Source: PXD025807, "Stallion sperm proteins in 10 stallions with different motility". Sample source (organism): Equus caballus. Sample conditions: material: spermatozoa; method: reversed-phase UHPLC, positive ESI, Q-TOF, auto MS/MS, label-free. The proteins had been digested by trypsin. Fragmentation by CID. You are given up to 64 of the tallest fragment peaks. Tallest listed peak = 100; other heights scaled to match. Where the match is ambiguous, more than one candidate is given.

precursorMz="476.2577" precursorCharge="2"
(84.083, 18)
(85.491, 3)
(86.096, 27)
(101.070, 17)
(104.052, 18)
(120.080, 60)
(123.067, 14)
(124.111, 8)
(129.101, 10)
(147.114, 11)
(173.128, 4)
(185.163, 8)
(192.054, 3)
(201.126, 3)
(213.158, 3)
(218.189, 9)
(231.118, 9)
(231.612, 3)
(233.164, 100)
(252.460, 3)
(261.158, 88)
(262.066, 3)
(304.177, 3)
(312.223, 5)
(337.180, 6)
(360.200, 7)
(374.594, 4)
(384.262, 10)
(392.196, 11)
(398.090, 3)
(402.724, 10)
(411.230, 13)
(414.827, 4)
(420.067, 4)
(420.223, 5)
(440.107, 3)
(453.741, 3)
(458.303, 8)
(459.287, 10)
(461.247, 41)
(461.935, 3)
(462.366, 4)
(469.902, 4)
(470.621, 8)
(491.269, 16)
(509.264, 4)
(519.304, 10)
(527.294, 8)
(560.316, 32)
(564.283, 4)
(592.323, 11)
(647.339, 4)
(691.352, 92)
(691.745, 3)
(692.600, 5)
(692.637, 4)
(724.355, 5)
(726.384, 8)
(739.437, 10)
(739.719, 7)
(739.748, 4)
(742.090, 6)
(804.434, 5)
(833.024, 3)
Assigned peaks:
ion	m/z
y3	360.200
y4	461.247
y5	560.316
y6	691.352
y7	804.434
y7^2	402.724
b2	261.158
b3	392.196
b4	491.269
b5	592.323
y6-H2O^2	337.180
a2	233.164
internal VT-CO	173.128
internal VT	201.126
internal MV	231.118
imm L/I	86.096
imm Q	101.070
imm M	104.052
imm F	120.080
Best hit: FLMVTGQR 95%
Modified residues: none
Formula: C42H70N12O11S
Monoisotopic mass: 950.5008 Da
Explained intensity: 67%
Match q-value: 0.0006
Source protein: Heat shock protein beta-9 (HSPB9, A0A9L0TKD9)
Protein's organism: Equus caballus
Residues whose order the peaks leave open: G6-R8